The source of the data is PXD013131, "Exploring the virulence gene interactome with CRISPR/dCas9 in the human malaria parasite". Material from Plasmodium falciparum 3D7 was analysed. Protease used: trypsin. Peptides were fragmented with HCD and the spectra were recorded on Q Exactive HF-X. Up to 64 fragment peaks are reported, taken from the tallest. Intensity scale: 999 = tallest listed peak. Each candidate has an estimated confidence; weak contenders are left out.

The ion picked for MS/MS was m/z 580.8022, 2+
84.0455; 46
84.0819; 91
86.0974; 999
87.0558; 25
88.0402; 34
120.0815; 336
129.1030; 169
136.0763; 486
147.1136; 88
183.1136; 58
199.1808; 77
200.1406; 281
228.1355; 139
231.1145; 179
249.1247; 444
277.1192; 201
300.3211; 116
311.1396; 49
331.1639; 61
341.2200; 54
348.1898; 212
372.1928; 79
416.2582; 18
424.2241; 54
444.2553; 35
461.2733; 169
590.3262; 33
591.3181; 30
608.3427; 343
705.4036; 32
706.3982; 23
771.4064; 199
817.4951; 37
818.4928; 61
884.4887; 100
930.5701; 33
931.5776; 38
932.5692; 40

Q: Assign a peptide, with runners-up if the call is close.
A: EFLYFINSK (prob. 99%)

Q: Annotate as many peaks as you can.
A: 84.0455: imm. E-H2O; 84.0819: imm. K-NH3; 86.0974: imm. L/I; 87.0558: imm. N; 120.0815: imm. F; 129.1030: y1-H2O; 136.0763: imm. Y; 147.1136: y1; 200.1406: IN-CO internal; 228.1355: IN internal; 249.1247: a2; 277.1192: b2; 311.1396: YF internal; 331.1639: y3-NH3; 348.1898: y3; 372.1928: b3-H2O; 424.2241: FLY internal; 461.2733: y4; 590.3262: y5-H2O; 591.3181: y5-NH3; 608.3427: y5; 771.4064: y6; 884.4887: y7

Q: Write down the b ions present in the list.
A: b2.